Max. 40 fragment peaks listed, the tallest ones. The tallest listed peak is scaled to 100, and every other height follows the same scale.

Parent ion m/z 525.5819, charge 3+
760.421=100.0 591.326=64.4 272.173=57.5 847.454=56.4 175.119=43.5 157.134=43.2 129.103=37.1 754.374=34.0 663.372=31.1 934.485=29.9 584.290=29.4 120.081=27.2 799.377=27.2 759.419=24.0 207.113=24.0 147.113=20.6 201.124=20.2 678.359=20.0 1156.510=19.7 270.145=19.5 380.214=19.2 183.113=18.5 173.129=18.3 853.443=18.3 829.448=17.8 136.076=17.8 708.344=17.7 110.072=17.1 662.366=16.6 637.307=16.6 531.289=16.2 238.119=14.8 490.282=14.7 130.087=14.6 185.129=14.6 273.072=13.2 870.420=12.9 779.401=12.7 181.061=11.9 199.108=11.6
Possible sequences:
- ALSFGDNASQSNAHR (prob. 90%)
PTMs: none
Chemical formula: C64H99N23O24
Cleavages seen: 6 of 14
From protein: EF-hand domain-containing protein (Tb03.1J15.750, Q57XV3)
Protein positions: 572-586
Measured neutral mass: 1573.724 Da
Stretches of unproven order: A1-L2, S3-F4, G5-N7, S9-Q10, S11-H14
Assigned peaks: 110.072 (imm. H); 120.081 (imm. F); 157.134 (a2); 175.119 (y1); 185.129 (b2); 584.290 (y5); 799.377 (y7); 870.420 (y8); 1156.510 (y11)

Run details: The sample was sourced from Trypanosoma brucei. Conditions of this sample: material: cells; time: bloodstream form. Digestion protease: trypsin. For these measurements the instrument was Q Exactive. Fragment m/z values are singly charged equivalents where a charge could be assigned, and as recorded otherwise.